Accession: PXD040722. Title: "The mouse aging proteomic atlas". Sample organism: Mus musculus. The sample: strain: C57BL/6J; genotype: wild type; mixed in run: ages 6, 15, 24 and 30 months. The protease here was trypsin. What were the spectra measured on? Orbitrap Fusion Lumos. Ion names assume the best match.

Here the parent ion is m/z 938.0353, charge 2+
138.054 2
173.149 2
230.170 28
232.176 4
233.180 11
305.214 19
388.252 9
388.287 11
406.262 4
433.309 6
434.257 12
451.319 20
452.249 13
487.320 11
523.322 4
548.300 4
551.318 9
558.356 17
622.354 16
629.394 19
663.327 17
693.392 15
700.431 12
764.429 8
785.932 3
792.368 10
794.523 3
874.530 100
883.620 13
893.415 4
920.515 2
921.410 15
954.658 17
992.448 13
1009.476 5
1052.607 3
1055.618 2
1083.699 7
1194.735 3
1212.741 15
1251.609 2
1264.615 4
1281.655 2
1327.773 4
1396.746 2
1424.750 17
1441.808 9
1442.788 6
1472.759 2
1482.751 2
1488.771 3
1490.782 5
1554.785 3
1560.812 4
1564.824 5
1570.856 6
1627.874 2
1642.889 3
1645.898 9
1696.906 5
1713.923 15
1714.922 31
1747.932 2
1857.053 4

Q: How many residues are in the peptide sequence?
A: Length: 8 residues.

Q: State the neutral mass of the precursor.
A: 1874.056 Da, i.e. (m/z − 1.00728) × 2.

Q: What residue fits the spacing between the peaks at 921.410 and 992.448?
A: A difference of 71.038 is observed; it matches alanine (A), residue mass 71.037.

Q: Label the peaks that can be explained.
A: 451.32 y1 +K(+304.21), 883.62 y2 +K(+304.21), 954.66 y3 +A, 1083.70 y4 +E, 1212.74 y5 +E, 1327.77 y6 +D, 1441.81 y7 +N, 434.26 b1 +(+304.21)-E, 548.30 b2 +N, 663.33 b3 +D, 792.37 b4 +E, 921.41 b5 +E, 992.45 b6 +A, 1424.75 b7 +K(+304.21), 433.31 y1-H2O, 1194.74 y5-H2O, 406.26 a1, 893.42 a5, 1396.75 a7, 305.21 tag ion

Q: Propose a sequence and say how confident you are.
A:
1. (+304.21)-ENDEEAK(+304.21)K(+304.21) 0.99

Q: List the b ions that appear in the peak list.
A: b1, b2, b3, b4, b5, b6 and b7.